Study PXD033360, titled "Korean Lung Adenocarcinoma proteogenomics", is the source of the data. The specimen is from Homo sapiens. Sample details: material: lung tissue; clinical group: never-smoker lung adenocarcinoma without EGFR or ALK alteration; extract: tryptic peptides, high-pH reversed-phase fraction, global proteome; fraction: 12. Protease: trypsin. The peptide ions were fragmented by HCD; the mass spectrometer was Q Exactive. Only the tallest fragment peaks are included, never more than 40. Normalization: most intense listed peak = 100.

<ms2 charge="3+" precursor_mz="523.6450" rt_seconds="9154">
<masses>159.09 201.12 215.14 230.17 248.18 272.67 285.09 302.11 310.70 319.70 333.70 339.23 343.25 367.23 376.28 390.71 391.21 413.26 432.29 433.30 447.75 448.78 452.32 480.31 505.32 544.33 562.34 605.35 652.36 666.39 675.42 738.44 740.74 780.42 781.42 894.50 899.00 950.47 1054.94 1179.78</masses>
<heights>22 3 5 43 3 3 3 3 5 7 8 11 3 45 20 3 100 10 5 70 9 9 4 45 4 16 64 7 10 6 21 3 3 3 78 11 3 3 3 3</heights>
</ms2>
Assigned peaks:
376.28	y1 +K(tmt)
433.30	y2 +G
562.34	y3 +E
675.42	y4 +L
367.23	b1 +(tmt)-H
480.31	b2 +L
666.39	b3 +W
333.70	b3 2+
781.42	b4 +D
391.21	b4 2+
894.50	b5 +L
447.75	b5 2+
544.33	y3-H2O
272.67	y3-H2O 2+
339.23	a1
452.32	a2
302.11	int WD
159.09	immonium W
230.17	tag ion
Proposed peptides:
#1 (tmt)-HLWDLLEGK(tmt) 99%
Mods: a TMT 6/10/11-plex tag on the N-terminus and a TMT 6/10/11-plex tag on K9
Elemental formula: C68[13C]8H119N15[15N]2O18
Calculated mass: 1567.9128 Da
Precursor mass error: +0.2 ppm
Bonds covered: 8 of 8
Protein match: Caprin-1 (CAPRIN1, Q14444)
Location: 213-221
Organism: Homo sapiens
Neutral mass: 1567.913 Da
Termini: one end was not made by the enzyme